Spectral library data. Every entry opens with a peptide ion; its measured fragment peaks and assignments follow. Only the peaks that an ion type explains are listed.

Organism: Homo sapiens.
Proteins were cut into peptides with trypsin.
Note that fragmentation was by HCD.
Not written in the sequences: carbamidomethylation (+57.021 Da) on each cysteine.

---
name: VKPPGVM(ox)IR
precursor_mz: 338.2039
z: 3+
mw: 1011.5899
Mz: [155.082, 175.119, 226.155, 228.170, 252.134, 254.149, 271.176, 288.203, 312.695, 323.208, 344.694, 351.202, 361.221, 371.240, 380.230, 393.220, 425.269, 435.238, 457.267, 462.270, 470.309, 479.299, 527.329, 534.308, 591.329, 624.383, 688.380, 721.432, 785.434]
I: [10.2, 37.6, 18.0, 9.4, 31.2, 16.8, 8.5, 38.3, 29.3, 9.9, 70.4, 11.4, 58.5, 74.0, 9.9, 100.0, 12.6, 59.4, 22.5, 14.2, 14.5, 17.4, 34.8, 12.3, 29.6, 79.3, 82.6, 12.2, 11.0]
ann: ["int PG", "y(1)", "int KP", "b(2)", "int PPG", "int PGV", "y(2)-NH3", "y(2)", "y(6)-CH4SO++", "int KPP", "y(6)++", "int PPGV", "y(7)-CH4SO++", "y(3)-CH4SO", "int KPPG", "y(7)++", "y(8)-CH4SO++", "y(3)", "y(8)++", "b(5)-NH3", "y(4)-CH4SO", "b(5)", "y(5)-CH4SO", "y(4)", "y(5)", "y(6)-CH4SO", "y(6)", "y(7)-CH4SO", "y(7)"]
Probability: 99%

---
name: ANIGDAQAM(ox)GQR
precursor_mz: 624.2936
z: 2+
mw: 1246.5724
Mz: [158.093, 169.061, 175.119, 186.088, 286.140, 299.173, 360.199, 443.236, 507.235, 514.274, 578.272, 642.333, 706.332, 713.369, 777.366, 828.396, 885.418, 892.394, 949.416, 998.500, 1062.507]
I: [8.4, 27.0, 9.1, 100.0, 8.6, 4.9, 12.9, 6.3, 8.1, 10.8, 18.0, 11.2, 10.6, 23.4, 12.4, 14.9, 57.5, 10.9, 44.8, 13.7, 5.6]
ann: ["a(2)", "b(2)-NH3", "y(1)", "b(2)", "int IGD", "b(3)", "y(3)", "y(4)-CH4SO", "y(4)", "y(5)-CH4SO", "y(5)", "y(6)-CH4SO", "y(6)", "y(7)-CH4SO", "y(7)", "y(8)-CH4SO", "y(9)-CH4SO", "y(8)", "y(9)", "y(10)-CH4SO", "y(10)"]
Probability: 99%

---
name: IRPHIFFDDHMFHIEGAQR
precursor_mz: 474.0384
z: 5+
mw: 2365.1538
Mz: [110.071, 120.081, 175.118, 252.655, 253.165, 270.192, 309.197, 382.729, 405.713, 431.235, 476.309, 504.303, 534.908, 542.267, 544.767, 560.277, 571.291, 617.386, 639.821, 673.361, 705.340, 728.325, 778.873, 810.419, 1141.571]
I: [100.0, 56.7, 15.0, 13.1, 11.9, 8.4, 10.5, 7.8, 9.8, 52.1, 7.4, 52.6, 6.2, 11.8, 6.4, 55.0, 11.4, 10.3, 14.8, 15.7, 10.4, 7.4, 7.9, 5.9, 6.0]
ann: ["imm H", "imm F", "y(1)", "b(4)++", "b(2)-NH3", "b(2)", "b(5)++", "b(6)++", "y(7)++", "y(4)", "a(4)", "b(4)", "y(13)+++", "y(5)-H2O", "y(9)++", "y(5)", "b(9)++", "b(5)", "b(10)++", "y(6)", "b(11)++", "y(12)++", "b(12)++", "y(7)", "b(9)"]
Probability: 99%

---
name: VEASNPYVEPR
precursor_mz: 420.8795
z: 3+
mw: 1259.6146
Mz: [136.076, 158.093, 175.120, 201.124, 202.083, 229.119, 233.129, 255.147, 261.124, 272.173, 300.158, 380.705, 383.206, 401.217, 483.224, 500.285, 598.289, 663.349, 760.401]
I: [40.0, 5.0, 27.2, 18.5, 2.1, 17.8, 12.3, 14.3, 4.8, 100.0, 7.3, 2.3, 4.6, 9.1, 4.9, 54.2, 2.3, 15.1, 10.3]
ann: ["imm Y", "y(1)-NH3", "y(1)", "a(2)", "int SN", "b(2)", "int PY-CO", "y(2)-NH3", "int PY", "y(2)", "b(3)", "y(6)++", "y(3)-H2O", "y(3)", "b(5)-H2O", "y(4)", "b(6)", "y(5)", "y(6)"]
Probability: 99%